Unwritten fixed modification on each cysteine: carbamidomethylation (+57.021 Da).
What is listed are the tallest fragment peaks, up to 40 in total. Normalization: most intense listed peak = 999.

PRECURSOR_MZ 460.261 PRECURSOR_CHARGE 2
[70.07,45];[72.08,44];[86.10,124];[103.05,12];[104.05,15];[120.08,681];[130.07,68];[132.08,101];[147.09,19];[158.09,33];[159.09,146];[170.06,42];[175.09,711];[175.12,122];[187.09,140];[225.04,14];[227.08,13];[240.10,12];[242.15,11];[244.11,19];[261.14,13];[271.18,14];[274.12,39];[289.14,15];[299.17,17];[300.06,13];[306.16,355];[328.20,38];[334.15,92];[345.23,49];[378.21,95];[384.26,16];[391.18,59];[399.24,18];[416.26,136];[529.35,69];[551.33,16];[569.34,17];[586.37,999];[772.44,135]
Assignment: FWGLAGLR
Confidence in the match: 99%
PTMs: none
Elemental formula: C45H66N12O9
Bond coverage: 6 of 7
Species: Paracoccus denitrificans
Residues the ladder does not order: G6-L7
Fragment annotation: 175.12 is y1, 345.23 is y3, 416.26 is y4, 529.35 is y5, 586.37 is y6, 772.44 is y7, 334.15 is b2, 391.18 is b3, 158.09 is y1-NH3, 271.18 is y2-NH3, 328.20 is y3-NH3, 399.24 is y4-NH3, 569.34 is y6-NH3, 378.21 is y7-NH3++, 306.16 is a2, 242.15 is internal-GLA, 244.11 is internal-WG, 299.17 is internal-GLAG, 86.10 is imm(L/I), 120.08 is imm(F), 159.09 is imm(W)

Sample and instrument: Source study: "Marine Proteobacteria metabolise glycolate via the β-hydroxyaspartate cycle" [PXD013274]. The sample derives from Paracoccus denitrificans PD1222. Conditions of this sample: strain: PD1222; material: cells; time: mid-exponential phase; extract: SDS lysate, tryptic peptides (SP3). The digesting enzyme was trypsin. The mass spectrometer was Q Exactive.